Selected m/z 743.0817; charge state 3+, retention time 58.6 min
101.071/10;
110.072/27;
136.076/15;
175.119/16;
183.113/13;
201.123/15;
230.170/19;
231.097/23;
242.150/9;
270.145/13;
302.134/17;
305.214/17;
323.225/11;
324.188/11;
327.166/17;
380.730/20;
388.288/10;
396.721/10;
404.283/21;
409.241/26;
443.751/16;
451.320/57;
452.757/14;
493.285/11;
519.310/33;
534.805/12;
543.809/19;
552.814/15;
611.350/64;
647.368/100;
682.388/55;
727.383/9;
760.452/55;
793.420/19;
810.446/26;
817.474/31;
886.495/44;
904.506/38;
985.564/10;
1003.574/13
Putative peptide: (tmtpro)-VN(deam)QIGSVTEAIQAC(cam)K(tmtpro)
ID confidence: confident, 99%
Modified residues: a TMTpro tag on the N-terminus, deamidation on N2, carbamidomethylation on C14 and a TMTpro tag on K15
Theoretical neutral mass: 2226.2175 Da
Matched intensity: 70%
Source protein: Gamma-enolase (ENO2, P09104)
Residues: 344-358
Species: Homo sapiens
Observed mass: 2226.223 Da
Residues whose order the peaks leave open: T8-I11
Peak assignments: imm(Q) 101.071 | internal VT-H2O 183.113 | internal VT 201.123 | internal TE 231.097 | internal QI 242.150 | internal TEA 302.134 | whole tag 305.214 | b1 404.283 | y1 451.320 | b2 519.310 | y2 611.350 | b3 647.368 | y3 682.388 | b4 760.452 | y4-NH3 793.420 | y4 810.446 | b5 817.474 | b6-H2O 886.495 | b6 904.506 | b7-H2O 985.564 | b7 1003.574

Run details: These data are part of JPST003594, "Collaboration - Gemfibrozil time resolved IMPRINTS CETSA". The origin of the sample is Homo sapiens. Time-resolved IMPRINTS-CETSA (thermal shift proteomics) study of PC3 prostate cancer cells treated with 1 mM gemfibrozil, to find proteins whose thermal stability changes over time after treatment. DMSO control and four treatment times (30 min, 2 h, 6 h, 12 h) in three biological replicates were TMT16-multiplexed per heating temperature and fractionated before LC-MS. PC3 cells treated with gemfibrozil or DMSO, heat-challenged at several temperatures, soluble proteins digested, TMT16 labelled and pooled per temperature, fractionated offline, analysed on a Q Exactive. Sample conditions: strain: PC3; fraction: 12. The digestion used trypsin. Spectra were recorded on Q Exactive using HCD fragmentation.